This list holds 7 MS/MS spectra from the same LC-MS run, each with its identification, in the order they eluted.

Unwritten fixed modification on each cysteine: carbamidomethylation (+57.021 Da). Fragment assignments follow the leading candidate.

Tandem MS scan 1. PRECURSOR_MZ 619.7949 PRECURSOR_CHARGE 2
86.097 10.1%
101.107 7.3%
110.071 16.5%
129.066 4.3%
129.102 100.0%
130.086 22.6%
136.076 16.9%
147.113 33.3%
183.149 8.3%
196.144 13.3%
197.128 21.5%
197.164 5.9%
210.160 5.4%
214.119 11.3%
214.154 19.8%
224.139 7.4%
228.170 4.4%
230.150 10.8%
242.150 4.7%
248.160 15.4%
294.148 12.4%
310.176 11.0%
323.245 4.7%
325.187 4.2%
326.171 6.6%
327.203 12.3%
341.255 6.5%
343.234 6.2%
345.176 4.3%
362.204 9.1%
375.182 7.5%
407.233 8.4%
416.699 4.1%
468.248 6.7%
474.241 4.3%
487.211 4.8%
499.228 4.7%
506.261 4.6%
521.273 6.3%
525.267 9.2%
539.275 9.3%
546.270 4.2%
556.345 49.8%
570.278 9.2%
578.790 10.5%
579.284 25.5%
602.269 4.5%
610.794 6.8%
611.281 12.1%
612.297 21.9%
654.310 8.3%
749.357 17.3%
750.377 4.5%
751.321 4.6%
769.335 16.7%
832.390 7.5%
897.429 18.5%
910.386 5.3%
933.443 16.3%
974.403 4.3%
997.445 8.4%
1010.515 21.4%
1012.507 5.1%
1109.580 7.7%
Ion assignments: {"immonium L/I": 86.097, "immonium K": 101.107, "immonium H": 110.071, "y1-H2O": 129.102, "y1-NH3": 130.086, "immonium Y": 136.076, "y1": 147.113, "a2": 214.154, "b2-H2O": 224.139, "y2-H2O": 230.150, "b2": 242.150, "y2": 248.160, "b3-H2O": 325.187, "b3-NH3": 326.171, "y3-NH3": 345.176, "y3": 362.204, "y6^2": 375.182, "b8-H2O^2": 487.211, "y8^2": 499.228, "y4": 525.267, "p-H2O^2": 610.794, "p-NH3^2": 611.281, "y5": 612.297, "y6": 749.357, "y7-CH4SO": 832.390, "y8-CH4SO": 933.443, "b8-NH3": 974.403, "y8": 997.445}
Assignment: QLTM(+15.99)HSYNTK
P(correct): 0.99
Error: -0.7 ppm; Share of listed intensity explained: 53%; Stretches of unproven order: Q1-L2, T3-M4
Apparently also in the isolation window: KVIKDDAGTYK, 2+, precursor 619.34. Ions: b2 228.170, y2 310.176, b3 341.255, y4 468.248, y6 654.310, y7 769.335, y8 897.429, y9 1010.515, y10 1109.580

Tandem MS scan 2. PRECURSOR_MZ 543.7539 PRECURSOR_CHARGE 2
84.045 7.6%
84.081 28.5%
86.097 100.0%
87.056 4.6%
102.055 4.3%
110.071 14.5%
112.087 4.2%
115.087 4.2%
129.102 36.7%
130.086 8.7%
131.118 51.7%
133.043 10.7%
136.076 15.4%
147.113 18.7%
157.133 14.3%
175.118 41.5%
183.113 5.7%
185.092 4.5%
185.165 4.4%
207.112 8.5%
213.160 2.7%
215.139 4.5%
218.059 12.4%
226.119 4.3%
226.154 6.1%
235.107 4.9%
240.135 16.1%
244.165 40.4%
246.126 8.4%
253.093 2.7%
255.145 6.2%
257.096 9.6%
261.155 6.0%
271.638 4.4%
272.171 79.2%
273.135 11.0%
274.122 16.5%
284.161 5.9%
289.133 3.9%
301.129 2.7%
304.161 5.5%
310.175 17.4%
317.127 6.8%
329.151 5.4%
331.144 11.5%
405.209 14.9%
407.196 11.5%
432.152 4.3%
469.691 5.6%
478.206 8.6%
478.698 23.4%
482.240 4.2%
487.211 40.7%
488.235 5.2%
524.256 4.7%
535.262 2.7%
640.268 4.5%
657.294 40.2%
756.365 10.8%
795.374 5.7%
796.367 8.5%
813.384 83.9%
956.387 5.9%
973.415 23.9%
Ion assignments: {"immonium E-H2O": 84.045, "immonium L/I": 86.097, "immonium E": 102.055, "immonium H": 110.071, "immonium R-NH3": 112.087, "immonium C(cam)": 133.043, "y1": 175.118, "internal CG": 218.059, "a2": 246.126, "internal DH": 253.093, "y4^2": 271.638, "b2": 274.122, "y2": 304.161, "internal CGV": 317.127, "y5^2": 329.151, "b3": 331.144, "y3": 405.209, "y7^2": 407.196, "internal CGVD": 432.152, "y8-H2O^2": 478.206, "y8-NH3^2": 478.698, "y8^2": 487.211, "y4-H2O": 524.256, "y5-NH3": 640.268, "y5": 657.294, "y6": 756.365, "y7-H2O": 795.374, "y7": 813.384, "y8-NH3": 956.387, "y8": 973.415}
Assignment: LCGVDHTER
P(correct): 0.99
Error: +0.8 ppm; Share of listed intensity explained: 54%; Stretches of unproven order: none

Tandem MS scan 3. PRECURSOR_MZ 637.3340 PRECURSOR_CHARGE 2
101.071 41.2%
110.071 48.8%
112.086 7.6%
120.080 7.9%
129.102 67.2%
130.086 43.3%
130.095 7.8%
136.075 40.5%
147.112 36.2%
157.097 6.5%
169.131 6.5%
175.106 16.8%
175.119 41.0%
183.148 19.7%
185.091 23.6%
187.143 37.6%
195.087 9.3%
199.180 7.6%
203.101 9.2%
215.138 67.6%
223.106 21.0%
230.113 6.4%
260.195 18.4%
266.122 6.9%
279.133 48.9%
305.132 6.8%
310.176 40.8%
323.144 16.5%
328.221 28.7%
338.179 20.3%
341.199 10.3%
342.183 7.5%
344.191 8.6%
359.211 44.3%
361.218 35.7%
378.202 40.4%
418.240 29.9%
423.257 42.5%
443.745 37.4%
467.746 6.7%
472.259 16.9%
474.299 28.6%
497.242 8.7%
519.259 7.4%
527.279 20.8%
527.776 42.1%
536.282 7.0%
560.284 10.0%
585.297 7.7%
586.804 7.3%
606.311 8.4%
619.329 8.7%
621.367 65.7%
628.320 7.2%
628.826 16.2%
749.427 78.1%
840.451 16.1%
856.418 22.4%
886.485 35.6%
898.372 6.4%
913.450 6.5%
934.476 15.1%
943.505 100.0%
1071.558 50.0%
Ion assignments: {"immonium Q": 101.071, "immonium H": 110.071, "immonium R-NH3": 112.086, "immonium F": 120.080, "a2": 175.106, "y1": 175.119, "b2-H2O": 185.091, "internal GH": 195.087, "b2": 203.101, "internal TQ": 230.113, "internal HQ": 266.122, "internal QGH": 323.144, "y3-NH3": 344.191, "y3": 361.218, "y7^2": 443.745, "y8^2": 472.259, "y4": 474.299, "y9-H2O^2": 527.279, "y9-NH3^2": 527.776, "y9^2": 536.282, "y10^2": 586.804, "y5": 621.367, "p-H2O^2": 628.320, "p-NH3^2": 628.826, "y6": 749.427, "y7": 886.485, "b8": 913.450, "y8": 943.505, "y9": 1071.558}
Assignment: TTQGHQFISVR
P(correct): 0.99
Error: -3.2 ppm; Share of listed intensity explained: 49%; Stretches of unproven order: S9-V10

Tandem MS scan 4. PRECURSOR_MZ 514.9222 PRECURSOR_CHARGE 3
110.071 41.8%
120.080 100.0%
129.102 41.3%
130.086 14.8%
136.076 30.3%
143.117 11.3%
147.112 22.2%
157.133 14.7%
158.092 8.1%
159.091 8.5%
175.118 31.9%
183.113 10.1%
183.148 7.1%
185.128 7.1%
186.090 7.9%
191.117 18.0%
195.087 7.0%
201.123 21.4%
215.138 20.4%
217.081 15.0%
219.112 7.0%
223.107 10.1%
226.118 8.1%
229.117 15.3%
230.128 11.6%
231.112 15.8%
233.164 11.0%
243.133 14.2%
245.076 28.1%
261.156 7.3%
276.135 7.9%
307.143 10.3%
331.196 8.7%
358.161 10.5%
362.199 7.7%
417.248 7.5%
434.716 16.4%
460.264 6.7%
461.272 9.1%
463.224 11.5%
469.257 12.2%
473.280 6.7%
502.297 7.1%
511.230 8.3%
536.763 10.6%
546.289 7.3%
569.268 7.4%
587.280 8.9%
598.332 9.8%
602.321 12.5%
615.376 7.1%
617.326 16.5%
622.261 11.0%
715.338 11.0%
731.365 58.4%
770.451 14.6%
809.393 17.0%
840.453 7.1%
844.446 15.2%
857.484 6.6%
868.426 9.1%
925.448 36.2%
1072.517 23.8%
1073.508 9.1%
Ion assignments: {"immonium H": 110.071, "immonium F": 120.080, "y1-NH3": 158.092, "y1": 175.118, "internal GH": 195.087, "a2": 201.123, "internal EL-CO": 215.138, "internal DE-CO": 217.081, "b2": 229.117, "internal EL": 243.133, "internal DE": 245.076, "b3": 358.161, "y3": 417.248, "y7^2": 434.716, "y8^2": 463.224, "y9^2": 536.763, "y4": 546.289, "y5": 617.326, "y12^2": 715.338, "y6": 731.365, "y7": 868.426, "y8": 925.448, "y9": 1072.517}
Assignment: IDELFGHNAELER
P(correct): 0.99
Error: -1.7 ppm; Share of listed intensity explained: 52%; Stretches of unproven order: L11-E12

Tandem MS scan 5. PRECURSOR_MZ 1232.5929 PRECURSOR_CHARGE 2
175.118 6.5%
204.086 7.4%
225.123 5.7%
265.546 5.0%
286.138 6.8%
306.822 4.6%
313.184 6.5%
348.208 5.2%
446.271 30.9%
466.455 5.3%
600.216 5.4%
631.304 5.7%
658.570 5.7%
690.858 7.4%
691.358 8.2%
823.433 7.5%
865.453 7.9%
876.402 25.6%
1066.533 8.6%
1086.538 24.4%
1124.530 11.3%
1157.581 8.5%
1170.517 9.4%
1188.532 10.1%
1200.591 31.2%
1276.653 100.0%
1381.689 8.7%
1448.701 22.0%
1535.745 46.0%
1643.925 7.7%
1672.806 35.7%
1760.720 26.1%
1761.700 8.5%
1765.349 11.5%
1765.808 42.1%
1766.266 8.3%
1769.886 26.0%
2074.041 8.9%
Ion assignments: {"y1": 175.118, "internal DGL": 286.138, "y4": 446.271, "y7": 823.433, "b8-CH4SO": 865.453, "y9": 1066.533, "b11-CH4SO": 1124.530, "b11-H2O": 1170.517, "b11": 1188.532, "p-CH4SO^2": 1200.591, "y11": 1276.653, "y13": 1448.701, "y14": 1535.745, "y15": 1672.806}
Assignment: FVDGLM(+15.99)IHSGDPINEYVDTAVR
P(correct): 0.90
Error: -1.1 ppm; Share of listed intensity explained: 55%; Stretches of unproven order: F1-I7, G10-D11, P12-I13, N14-E15, Y16-D18, T19-V21

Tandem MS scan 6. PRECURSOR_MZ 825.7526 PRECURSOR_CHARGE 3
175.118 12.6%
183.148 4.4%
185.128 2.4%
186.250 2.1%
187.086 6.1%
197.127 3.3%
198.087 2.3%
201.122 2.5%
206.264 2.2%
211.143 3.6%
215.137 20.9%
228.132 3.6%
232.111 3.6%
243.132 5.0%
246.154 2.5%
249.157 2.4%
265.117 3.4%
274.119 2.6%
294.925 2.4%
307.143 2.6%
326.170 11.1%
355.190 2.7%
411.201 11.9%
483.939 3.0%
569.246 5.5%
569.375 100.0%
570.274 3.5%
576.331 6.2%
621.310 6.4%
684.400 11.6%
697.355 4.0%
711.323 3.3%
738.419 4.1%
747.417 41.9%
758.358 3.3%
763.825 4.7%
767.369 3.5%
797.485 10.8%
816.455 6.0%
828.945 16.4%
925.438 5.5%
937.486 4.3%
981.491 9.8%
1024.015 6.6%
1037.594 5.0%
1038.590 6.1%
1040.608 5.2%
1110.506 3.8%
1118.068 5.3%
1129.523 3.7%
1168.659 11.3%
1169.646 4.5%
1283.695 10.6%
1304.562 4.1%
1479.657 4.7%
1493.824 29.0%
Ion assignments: {"y1": 175.118, "internal PL-CO": 183.148, "internal IA": 185.128, "internal PL": 211.143, "a2": 215.137, "b2": 243.132, "y2": 246.154, "internal WS": 274.119, "internal PLD": 326.170, "b3-H2O": 411.201, "y5": 569.375, "y6": 684.400, "y13-H2O^2": 738.419, "y13^2": 747.417, "y7": 797.485, "y14^2": 828.945, "y18^2": 1024.015, "y9": 1040.608, "y10": 1168.659, "y11": 1283.695, "y13": 1493.824}
Assignment: ELWSSSEYPLDQDKIDPLIAR
P(correct): 0.99
Error: +1.2 ppm; Share of listed intensity explained: 69%; Stretches of unproven order: E1-L2, S4-E7, P9-L10, D13-K14, P17-I19

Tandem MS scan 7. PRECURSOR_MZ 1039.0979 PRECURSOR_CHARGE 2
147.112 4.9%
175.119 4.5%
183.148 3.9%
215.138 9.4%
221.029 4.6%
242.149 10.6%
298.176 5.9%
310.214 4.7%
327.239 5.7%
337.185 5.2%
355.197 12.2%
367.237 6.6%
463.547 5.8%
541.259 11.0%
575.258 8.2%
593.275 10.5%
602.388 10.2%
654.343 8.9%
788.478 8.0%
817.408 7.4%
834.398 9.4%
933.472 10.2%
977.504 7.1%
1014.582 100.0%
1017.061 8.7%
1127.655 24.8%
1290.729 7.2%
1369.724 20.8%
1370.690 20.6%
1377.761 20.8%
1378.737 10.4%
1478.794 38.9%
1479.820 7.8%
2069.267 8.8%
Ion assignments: {"y1": 147.112, "internal IT": 215.138, "internal QI": 242.149, "b4-H2O": 367.237, "internal PESVQ": 541.259, "y5": 602.388, "internal PESVQI": 654.343, "y7": 788.478, "y9": 1014.582, "y10": 1127.655, "y11": 1290.729, "y12": 1377.761, "y13": 1478.794}
Assignment: IGITTLTSYIPESVQITLK
P(correct): 0.90
Error: +4.5 ppm; Share of listed intensity explained: 59%; Stretches of unproven order: I1-L6, P11-E12, S13-V14, Q15-L18

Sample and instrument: Origin (species): Mytilus edulis. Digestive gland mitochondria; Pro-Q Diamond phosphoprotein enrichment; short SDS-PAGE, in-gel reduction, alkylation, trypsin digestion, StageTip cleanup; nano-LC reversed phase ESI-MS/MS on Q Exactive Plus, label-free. Sample conditions: material: digestive gland mitochondria; extract: phosphoprotein enrichment; treatment: hypoxia-reoxygenation (10 min anoxia, 15 min reoxygenation). Enzyme used for proteolysis: trypsin.